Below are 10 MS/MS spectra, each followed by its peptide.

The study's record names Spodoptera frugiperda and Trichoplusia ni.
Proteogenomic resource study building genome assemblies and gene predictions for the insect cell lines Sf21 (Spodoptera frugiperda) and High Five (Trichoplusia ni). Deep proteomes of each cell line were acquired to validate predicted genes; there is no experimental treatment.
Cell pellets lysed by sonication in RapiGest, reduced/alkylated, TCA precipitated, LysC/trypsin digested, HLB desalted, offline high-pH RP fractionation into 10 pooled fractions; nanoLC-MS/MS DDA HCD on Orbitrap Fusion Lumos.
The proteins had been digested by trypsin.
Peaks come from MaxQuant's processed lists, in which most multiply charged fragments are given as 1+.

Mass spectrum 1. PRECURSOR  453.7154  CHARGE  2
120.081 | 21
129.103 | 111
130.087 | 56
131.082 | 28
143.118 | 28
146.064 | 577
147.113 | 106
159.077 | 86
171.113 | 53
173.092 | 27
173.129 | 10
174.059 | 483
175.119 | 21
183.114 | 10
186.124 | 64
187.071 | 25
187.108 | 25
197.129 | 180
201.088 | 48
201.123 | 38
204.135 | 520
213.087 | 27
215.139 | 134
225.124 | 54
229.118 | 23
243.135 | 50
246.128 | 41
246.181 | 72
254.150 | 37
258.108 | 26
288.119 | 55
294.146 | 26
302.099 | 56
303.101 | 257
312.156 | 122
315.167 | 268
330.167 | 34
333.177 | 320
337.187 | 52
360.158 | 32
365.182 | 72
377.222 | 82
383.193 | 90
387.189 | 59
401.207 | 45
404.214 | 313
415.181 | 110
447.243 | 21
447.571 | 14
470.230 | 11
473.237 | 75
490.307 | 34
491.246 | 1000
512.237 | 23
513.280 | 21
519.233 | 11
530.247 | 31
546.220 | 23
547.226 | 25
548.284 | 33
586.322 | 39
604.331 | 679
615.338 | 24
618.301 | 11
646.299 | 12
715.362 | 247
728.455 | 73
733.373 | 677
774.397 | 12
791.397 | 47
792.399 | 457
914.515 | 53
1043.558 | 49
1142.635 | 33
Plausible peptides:
#1 [+42.0106]-MELSAEGK, 99%
Fragment ions: 129.103 = y1-H2O, 130.087 = y1-NH3, 131.082 = internal-SA-CO, 146.064 = a1, 147.113 = y1, 159.077 = internal-SA, 173.092 = internal-AE-CO, 173.129 = internal-LS-CO, 174.059 = b1, 183.114 = internal-LS-H2O, 186.124 = y2-H2O, 187.071 = internal-EG, 187.108 = y2-NH3, 201.088 = internal-AE, 201.123 = internal-LS, 204.135 = y2, 215.139 = internal-EL-CO, 225.124 = internal-EL-H2O, 243.135 = internal-EL, 246.128 = y5^2+, 258.108 = internal-AEG, 288.119 = internal-SAE, 303.101 = b2, 312.156 = internal-ELS-H2O, 315.167 = y3-H2O, 330.167 = internal-ELS, 333.177 = y3, 387.189 = y4-NH3, 401.207 = internal-ELSA, 404.214 = y4, 473.237 = y5-H2O, 491.246 = y5, 586.322 = y6-H2O, 604.331 = y6, 715.362 = y7-H2O, 733.373 = y7

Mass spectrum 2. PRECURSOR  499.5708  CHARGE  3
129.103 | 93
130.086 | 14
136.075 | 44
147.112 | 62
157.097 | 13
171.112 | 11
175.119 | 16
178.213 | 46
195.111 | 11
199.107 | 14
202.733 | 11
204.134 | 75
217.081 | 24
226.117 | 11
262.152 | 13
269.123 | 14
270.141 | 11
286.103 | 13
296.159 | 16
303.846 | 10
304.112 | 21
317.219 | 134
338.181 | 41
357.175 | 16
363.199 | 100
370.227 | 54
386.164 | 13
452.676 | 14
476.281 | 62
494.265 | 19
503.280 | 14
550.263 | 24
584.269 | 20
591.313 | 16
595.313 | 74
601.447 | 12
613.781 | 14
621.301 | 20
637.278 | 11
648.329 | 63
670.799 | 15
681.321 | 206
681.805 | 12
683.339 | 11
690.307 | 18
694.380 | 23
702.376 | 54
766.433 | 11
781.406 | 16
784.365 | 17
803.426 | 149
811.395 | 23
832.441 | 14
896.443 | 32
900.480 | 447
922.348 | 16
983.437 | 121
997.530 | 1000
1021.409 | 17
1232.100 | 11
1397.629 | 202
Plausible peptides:
#1 VGNDKGDYGDITSR, 99%
Fragment ions: 129.103 = a2, 136.075 = immonium Y, 157.097 = b2, 175.119 = y1, 262.152 = y2, 296.159 = y5^2+, 363.199 = y3, 386.164 = b4, 476.281 = y4, 591.313 = y5, 613.781 = y11^2+, 648.329 = y6, 670.799 = y12^2+, 690.307 = y13-H2O^2+, 811.395 = y7, 983.437 = y9, 1021.409 = b10, 1397.629 = y13

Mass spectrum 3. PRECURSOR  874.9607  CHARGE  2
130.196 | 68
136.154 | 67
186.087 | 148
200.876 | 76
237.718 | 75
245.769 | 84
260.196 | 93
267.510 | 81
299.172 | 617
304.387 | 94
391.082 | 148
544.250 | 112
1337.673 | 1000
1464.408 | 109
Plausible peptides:
#1 QGLLPMDTVIEEYLK, 90%
Fragment ions: 186.087 = b2, 260.196 = y2, 299.172 = b3, 1337.673 = y11

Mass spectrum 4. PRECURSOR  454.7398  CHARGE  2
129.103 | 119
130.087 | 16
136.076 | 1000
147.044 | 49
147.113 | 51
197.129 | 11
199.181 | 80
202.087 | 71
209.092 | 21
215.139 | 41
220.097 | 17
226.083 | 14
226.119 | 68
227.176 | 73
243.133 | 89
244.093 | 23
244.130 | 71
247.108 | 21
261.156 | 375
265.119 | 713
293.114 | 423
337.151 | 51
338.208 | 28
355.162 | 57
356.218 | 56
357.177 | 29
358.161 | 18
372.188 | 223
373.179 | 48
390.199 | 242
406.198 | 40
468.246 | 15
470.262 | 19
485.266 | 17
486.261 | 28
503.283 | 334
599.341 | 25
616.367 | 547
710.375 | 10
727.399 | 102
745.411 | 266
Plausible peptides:
#1 YEIIENK, 99%
Fragment ions: 129.103 = y1-H2O, 130.087 = y1-NH3, 136.076 = immonium Y, 147.113 = y1, 199.181 = internal-II-CO, 215.139 = internal-EI-CO, 226.083 = internal-EN-H2O, 227.176 = internal-II, 243.133 = internal-EI, 244.093 = internal-EN, 244.130 = y2-NH3, 261.156 = y2, 265.119 = a2, 293.114 = b2, 338.208 = internal-EII-H2O, 356.218 = internal-EII, 357.177 = internal-IEN, 372.188 = y3-H2O, 390.199 = y3, 406.198 = b3, 470.262 = internal-IIEN, 486.261 = y4-NH3, 503.283 = y4, 599.341 = y5-NH3, 616.367 = y5, 727.399 = y6-H2O, 745.411 = y6

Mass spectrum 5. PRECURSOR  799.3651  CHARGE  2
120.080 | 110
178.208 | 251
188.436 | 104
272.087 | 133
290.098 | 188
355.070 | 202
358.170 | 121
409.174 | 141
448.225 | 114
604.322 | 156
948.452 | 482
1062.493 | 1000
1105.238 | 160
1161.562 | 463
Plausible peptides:
#1 SDSFVNSQEWTAAR, 90%
Fragment ions: 120.080 = immonium F, 272.087 = b3-H2O, 290.098 = b3, 604.322 = y5, 948.452 = y8, 1062.493 = y9, 1161.562 = y10

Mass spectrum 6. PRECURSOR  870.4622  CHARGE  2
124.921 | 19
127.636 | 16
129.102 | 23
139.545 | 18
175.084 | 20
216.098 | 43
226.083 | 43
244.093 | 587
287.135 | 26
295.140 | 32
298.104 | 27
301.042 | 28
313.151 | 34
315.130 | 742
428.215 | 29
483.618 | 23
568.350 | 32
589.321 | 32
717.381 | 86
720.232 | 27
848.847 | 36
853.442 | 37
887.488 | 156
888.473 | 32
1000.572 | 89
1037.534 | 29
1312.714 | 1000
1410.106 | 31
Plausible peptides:
#1 NEALPSQIGIQELAEK, 90%
Fragment ions: 129.102 = y1-H2O, 216.098 = a2, 226.083 = b2-H2O, 244.093 = b2, 287.135 = a3, 295.140 = internal-PSQ-H2O, 298.104 = b3-NH3, 313.151 = internal-PSQ, 315.130 = b3, 428.215 = b4, 589.321 = y5, 717.381 = y6, 853.442 = b8, 887.488 = y8, 1000.572 = y9, 1312.714 = y12

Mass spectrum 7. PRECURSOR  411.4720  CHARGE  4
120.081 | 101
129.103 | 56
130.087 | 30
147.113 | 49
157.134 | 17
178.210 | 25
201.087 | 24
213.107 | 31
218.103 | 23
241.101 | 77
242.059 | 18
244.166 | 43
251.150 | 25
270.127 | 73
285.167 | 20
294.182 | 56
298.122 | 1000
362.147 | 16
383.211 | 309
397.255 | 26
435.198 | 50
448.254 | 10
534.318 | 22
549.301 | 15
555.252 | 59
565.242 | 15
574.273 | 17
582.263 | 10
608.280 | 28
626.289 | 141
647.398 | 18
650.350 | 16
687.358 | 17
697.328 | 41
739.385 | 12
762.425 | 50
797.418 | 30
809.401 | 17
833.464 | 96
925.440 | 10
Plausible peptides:
#1 AGRPEDALADLHHLK, 99%
Fragment ions: 129.103 = y1-H2O, 130.087 = y1-NH3, 147.113 = y1, 285.167 = b3, 397.255 = y3, 534.318 = y4, 608.280 = b6-H2O, 626.289 = b6, 647.398 = y5, 697.328 = b7, 762.425 = y6, 833.464 = y7

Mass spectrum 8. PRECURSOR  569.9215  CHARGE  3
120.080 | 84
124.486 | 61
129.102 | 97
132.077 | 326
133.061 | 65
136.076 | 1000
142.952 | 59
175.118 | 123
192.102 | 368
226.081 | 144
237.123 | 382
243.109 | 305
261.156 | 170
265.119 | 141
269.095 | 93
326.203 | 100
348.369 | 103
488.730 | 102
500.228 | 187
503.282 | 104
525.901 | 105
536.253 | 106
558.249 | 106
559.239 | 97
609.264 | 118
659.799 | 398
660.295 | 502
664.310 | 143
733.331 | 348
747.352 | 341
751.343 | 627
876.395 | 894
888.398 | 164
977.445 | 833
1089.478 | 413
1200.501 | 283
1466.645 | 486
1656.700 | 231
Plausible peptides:
#1 NQFTQNSHSQTMER, 99%
Fragment ions: 120.080 = immonium F, 175.118 = y1, 226.081 = b2-NH3, 243.109 = b2, 536.253 = y4, 609.264 = y10^2+, 659.799 = y11^2+, 660.295 = y11^2+ 13C, 664.310 = y5, 733.331 = b6, 751.343 = y6, 888.398 = y7, 1089.478 = y9, 1200.501 = y10-NH3

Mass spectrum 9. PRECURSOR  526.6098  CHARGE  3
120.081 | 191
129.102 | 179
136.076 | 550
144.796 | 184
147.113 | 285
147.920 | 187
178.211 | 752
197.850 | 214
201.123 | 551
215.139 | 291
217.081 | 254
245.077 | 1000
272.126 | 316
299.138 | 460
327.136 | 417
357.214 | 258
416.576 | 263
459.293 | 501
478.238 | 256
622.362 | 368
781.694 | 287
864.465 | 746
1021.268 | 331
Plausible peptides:
#1 DEITAAINQYGGVVK, 90%
Fragment ions: 129.102 = y1-H2O, 136.076 = immonium Y, 147.113 = y1, 215.139 = internal-IT, 217.081 = a2, 245.077 = b2, 357.214 = internal-ITAA, 459.293 = y5, 622.362 = y6, 864.465 = y8

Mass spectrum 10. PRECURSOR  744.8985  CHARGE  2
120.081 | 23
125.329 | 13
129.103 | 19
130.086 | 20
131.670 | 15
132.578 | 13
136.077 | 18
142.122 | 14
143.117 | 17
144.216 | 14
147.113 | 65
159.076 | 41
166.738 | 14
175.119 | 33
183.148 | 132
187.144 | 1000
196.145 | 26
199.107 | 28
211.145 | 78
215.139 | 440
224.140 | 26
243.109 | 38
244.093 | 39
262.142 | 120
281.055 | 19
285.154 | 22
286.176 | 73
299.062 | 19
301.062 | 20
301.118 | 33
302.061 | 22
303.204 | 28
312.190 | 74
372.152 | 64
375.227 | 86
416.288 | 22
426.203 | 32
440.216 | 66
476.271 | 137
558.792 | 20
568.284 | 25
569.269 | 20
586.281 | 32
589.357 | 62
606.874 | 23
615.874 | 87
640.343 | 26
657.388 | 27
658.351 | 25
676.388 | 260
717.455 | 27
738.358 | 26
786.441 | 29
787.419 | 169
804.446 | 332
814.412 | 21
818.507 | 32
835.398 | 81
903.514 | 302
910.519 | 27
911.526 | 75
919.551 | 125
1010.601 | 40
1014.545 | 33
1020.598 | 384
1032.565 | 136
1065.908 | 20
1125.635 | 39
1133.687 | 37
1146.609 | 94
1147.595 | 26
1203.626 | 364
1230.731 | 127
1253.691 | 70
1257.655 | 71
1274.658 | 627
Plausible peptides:
#1 TLAGNEVQSLTLDK, 99%
Fragment ions: 129.103 = y1-H2O, 130.086 = y1-NH3, 147.113 = y1, 187.144 = a2, 215.139 = b2, 243.109 = internal-AGN, 244.093 = internal-NE, 262.142 = y2, 286.176 = b3, 372.152 = internal-AGNE, 375.227 = y3, 440.216 = b5-NH3, 476.271 = y4, 586.281 = b6, 589.357 = y5, 676.388 = y6, 786.441 = y7-H2O, 787.419 = y7-NH3, 804.446 = y7, 903.514 = y8, 1014.545 = y9-H2O, 1032.565 = y9, 1146.609 = y10, 1203.626 = y11, 1257.655 = y12-NH3, 1274.658 = y12